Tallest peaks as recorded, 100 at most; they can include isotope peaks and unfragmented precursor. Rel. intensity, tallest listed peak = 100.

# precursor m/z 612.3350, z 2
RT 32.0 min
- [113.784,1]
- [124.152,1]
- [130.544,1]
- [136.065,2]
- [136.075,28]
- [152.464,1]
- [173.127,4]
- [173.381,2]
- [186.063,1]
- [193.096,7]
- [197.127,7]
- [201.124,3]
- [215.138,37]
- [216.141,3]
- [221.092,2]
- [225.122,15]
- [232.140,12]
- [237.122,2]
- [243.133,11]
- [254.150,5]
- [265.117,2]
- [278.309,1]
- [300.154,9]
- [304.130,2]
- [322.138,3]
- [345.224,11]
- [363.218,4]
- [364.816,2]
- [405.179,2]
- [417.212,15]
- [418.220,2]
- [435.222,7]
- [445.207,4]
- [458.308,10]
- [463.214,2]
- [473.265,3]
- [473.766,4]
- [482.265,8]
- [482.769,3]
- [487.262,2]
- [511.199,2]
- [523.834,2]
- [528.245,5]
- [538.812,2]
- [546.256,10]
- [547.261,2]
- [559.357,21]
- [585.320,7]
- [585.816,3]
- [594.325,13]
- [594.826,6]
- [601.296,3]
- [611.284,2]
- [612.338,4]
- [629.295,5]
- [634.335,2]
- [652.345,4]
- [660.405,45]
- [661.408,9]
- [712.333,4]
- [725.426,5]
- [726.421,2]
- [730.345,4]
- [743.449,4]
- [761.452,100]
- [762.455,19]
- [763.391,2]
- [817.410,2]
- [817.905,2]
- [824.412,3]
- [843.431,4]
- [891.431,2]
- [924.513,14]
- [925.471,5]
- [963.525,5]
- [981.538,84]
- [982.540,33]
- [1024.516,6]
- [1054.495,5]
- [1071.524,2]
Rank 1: ELGYTTTLLGR
Confidence: 99%
Mods: none; Theoretical neutral mass: 1222.6558 Da; Precursor error: -0.2 ppm; Matched intensity: 76%; Cleavages seen: 8 of 10; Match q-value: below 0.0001; Organism: Ferrimicrobium acidiphilum; Precursor neutral mass: 1222.655 Da
Assigned peaks: 761.452: y7 | 981.538: y9 | 660.405: y6 | 215.138: a2 | 982.540: y9 isotope | 136.075: Y immonium | 559.357: y5 | 762.455: y7 isotope | 225.122: b2-18 | 924.513: y8 | 232.140: y2 | 243.133: b2 | 345.224: y3 | 458.308: y4 | 546.256: b5-18 | 300.154: b3 | 661.408: y6 isotope | 482.265: y9-18(2+) | 193.096: internal-GY-28 | 435.222: a4 | 963.525: y9-18 | 445.207: b4-18 | 612.338: precursor(2+) | 216.141: a2 isotope | 482.769: y9-18(2+) isotope | 322.138: internal-GYT | 547.261: b5-18 isotope | 221.092: internal-GY | 538.812: y10-18(2+) | 237.122: internal-YT-28 | 265.117: internal-YT | 463.214: b4 | 304.130: internal-GYT-18
Likely co-fragmented peptide: AVYQEFPGWK/2 at m/z 612.81, with 487.262: y4 | 634.335: y5 | 891.431: y7 | 1054.495: y8

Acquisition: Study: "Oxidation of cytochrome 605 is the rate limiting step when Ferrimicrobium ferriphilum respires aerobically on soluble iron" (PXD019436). The sample was obtained from Ferrimicrobium acidiphilum DSM 19497. Conditions of this sample: strain: DSM 19497; material: cells. Enzyme used for proteolysis: trypsin. The fragmentation method was HCD, and the measurements were made on Orbitrap Fusion.